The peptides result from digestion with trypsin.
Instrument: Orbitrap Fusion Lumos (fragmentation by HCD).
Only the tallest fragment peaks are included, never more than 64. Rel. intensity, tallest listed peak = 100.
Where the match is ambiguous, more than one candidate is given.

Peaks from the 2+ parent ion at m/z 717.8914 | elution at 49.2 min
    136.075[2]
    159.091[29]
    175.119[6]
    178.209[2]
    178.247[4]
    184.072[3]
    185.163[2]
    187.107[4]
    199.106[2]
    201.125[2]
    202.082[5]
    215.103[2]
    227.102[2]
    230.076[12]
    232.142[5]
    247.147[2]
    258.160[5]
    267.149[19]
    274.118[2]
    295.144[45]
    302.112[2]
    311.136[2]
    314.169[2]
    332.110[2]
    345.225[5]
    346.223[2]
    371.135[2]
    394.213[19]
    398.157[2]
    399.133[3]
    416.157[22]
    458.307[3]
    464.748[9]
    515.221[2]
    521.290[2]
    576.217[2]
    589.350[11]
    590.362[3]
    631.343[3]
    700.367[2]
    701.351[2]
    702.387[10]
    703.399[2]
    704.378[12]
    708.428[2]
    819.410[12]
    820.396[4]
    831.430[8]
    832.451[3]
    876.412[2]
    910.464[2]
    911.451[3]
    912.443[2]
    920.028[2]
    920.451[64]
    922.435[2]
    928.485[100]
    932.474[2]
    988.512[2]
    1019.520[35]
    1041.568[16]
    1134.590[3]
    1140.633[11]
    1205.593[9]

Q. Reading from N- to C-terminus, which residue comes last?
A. The residue is arginine (R).

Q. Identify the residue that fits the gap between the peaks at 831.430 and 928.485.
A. The spacing of 97.055 matches proline (P), whose residue mass is 97.053.

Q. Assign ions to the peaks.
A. 928.485 -> y8, 295.144 -> b2, 1019.520 -> b9, 394.213 -> b3, 267.149 -> a2, 1041.568 -> y9, 1140.633 -> y10, 702.387 -> y6, 464.748 -> y8 2+, 831.430 -> y7, 175.119 -> y1, 911.451 -> y8-NH3, 227.102 -> int(PE), 521.290 -> y9 2+, 910.464 -> y8-H2O, 199.106 -> int(PE-CO)

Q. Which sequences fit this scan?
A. FFVLPEATNQLR
Reliability: very strong, 99%
Probably co-isolated: NDWVTDDMILGR (2+, m/z 717.84): 230.076 -> b2, 232.142 -> y2, 345.225 -> y3, 416.157 -> b3, 458.307 -> y4, 515.221 -> b4, 589.350 -> y5, 704.378 -> y6, 920.451 -> y8, 1205.593 -> y10